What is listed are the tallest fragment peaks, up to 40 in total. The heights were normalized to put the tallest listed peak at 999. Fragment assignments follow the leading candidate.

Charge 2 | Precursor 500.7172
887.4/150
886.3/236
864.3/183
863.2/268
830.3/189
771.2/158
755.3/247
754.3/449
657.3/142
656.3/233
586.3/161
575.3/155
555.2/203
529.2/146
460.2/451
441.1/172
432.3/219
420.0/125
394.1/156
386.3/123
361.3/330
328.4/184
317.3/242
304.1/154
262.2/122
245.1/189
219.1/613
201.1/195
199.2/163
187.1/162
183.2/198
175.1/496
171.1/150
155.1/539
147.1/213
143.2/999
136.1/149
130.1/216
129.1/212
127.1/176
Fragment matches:
  175.1 y1
  201.1 a3
  304.1 y2
  432.3 y3
  529.2 y4
  886.3 y6
  887.4 y6 13C
Putative peptide: GGNY[+79.9663]PKER
How sure: confident, 99%
PTMs: phosphorylation on Y4; Elemental formula: C39H62N13O16P; Calculated mass: 999.4175 Da; Bonds covered: 5 of 7; Observed mass: 999.420 Da; Residues the ladder does not order: N3-Y4

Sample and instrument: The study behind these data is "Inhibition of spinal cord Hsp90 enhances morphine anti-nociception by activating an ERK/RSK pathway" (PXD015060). organism=Mus musculus. Sample conditions: material: spinal cord lysate; extract: SDS-PAGE gel slice, in-gel trypsin digest. MS used: Orbitrap Fusion Lumos. Low-resolution MS/MS; allow 0.5 m/z on fragment masses.